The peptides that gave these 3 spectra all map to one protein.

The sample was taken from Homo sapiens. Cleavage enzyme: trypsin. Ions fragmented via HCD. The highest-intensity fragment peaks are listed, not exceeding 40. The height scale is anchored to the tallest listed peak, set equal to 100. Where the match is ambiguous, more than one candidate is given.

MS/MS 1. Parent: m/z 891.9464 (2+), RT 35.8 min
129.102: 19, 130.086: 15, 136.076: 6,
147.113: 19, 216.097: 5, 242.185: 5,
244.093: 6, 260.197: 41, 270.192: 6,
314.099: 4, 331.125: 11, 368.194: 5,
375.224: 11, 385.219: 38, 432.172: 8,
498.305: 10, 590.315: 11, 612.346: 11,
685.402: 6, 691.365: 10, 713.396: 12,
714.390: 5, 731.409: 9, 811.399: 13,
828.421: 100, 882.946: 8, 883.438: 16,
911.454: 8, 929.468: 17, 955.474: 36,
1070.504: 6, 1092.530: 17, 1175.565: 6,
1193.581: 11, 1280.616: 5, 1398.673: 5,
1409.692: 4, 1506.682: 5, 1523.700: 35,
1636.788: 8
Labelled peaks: 147.113 (y1), 260.197 (y2), 375.224 (y3), 590.315 (y5), 691.365 (y6), 955.474 (y8), 1070.504 (y9), 1398.673 (y12), 270.192 (b2), 385.219 (b3), 498.305 (b4), 612.346 (b5), 713.396 (b6), 828.421 (b7), 929.468 (b8), 1092.530 (b9), 1193.581 (b10), 1280.616 (b11), 1523.700 (b13), 1636.788 (b14), 129.102 (y1-H2O), 130.086 (y1-NH3), 242.185 (y2-H2O), 368.194 (b3-NH3), 811.399 (b7-NH3), 911.454 (b8-H2O), 1175.565 (b10-H2O), 1506.682 (b13-NH3), 685.402 (a6), 882.946 (precursor-H2O++), 883.438 (precursor-NH3++), 216.097 (NT internal), 244.093 (QD internal), 331.125 (NTN(+0.98) internal), 432.172 (NTN(+0.98)T internal), 136.076 (Imm-Y)
Candidate sequences:
1. RLDINTN(+0.98)TYTSQDLK: 0.99

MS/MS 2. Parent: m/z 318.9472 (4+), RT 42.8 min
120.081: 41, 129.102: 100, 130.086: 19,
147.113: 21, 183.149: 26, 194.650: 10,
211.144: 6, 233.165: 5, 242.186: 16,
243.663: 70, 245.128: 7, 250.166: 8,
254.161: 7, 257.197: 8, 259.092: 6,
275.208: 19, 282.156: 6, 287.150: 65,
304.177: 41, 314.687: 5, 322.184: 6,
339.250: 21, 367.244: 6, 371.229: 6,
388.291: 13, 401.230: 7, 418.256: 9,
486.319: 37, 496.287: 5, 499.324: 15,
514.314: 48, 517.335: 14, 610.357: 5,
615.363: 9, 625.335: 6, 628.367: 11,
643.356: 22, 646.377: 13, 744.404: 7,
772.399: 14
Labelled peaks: 147.113 (y1), 275.208 (y2), 388.291 (y3), 194.650 (y3++), 517.335 (y4), 646.377 (y5), 514.314 (b4), 129.102 (y1-H2O), 130.086 (y1-NH3), 257.197 (y2-H2O), 499.324 (y4-H2O), 250.166 (y4-H2O++), 628.367 (y5-H2O), 371.229 (y6-H2O++), 233.165 (a2), 486.319 (a4), 314.687 (precursor-NH3++++), 367.244 (RPI internal), 401.230 (FRP internal), 496.287 (RPIE internal), 120.081 (Imm-F)
Candidate sequences:
1. LFRPIEELKK: 0.99

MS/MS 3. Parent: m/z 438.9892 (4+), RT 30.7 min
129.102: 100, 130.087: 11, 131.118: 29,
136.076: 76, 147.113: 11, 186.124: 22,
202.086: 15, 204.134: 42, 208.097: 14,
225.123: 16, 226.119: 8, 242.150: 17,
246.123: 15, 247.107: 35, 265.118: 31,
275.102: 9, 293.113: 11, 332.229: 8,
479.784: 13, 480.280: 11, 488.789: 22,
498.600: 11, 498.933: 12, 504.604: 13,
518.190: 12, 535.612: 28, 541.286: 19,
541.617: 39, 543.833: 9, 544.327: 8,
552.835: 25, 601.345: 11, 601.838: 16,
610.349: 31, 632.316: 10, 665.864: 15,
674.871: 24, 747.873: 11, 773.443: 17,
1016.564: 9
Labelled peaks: 147.113 (y1), 204.134 (y2), 332.229 (y3), 488.789 (y8++), 552.835 (y9++), 610.349 (y10++), 674.871 (y11++), 504.604 (y12+++), 242.150 (b2), 129.102 (y1-H2O), 130.087 (y1-NH3), 186.124 (y2-H2O), 480.280 (y8-NH3++), 544.327 (y9-NH3++), 601.345 (y10-H2O++), 601.838 (y10-NH3++), 665.864 (y11-H2O++), 225.123 (b2-NH3), 265.118 (YE-CO internal), 275.102 (YE-H2O internal), 293.113 (YE internal), 136.076 (Imm-Y)
Candidate sequences:
1. LQYEDKFRNNLKGK: 0.99

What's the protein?
Nucleotide exchange factor SIL1 (SIL1, Q9H173).

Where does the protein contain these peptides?
LQYEDKFRNNLKGK (104-117), RLDINTNTYTSQDLK (118-132), LFRPIEELKK (160-169).

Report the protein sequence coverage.
That is 39 of 461 residues, so 8%.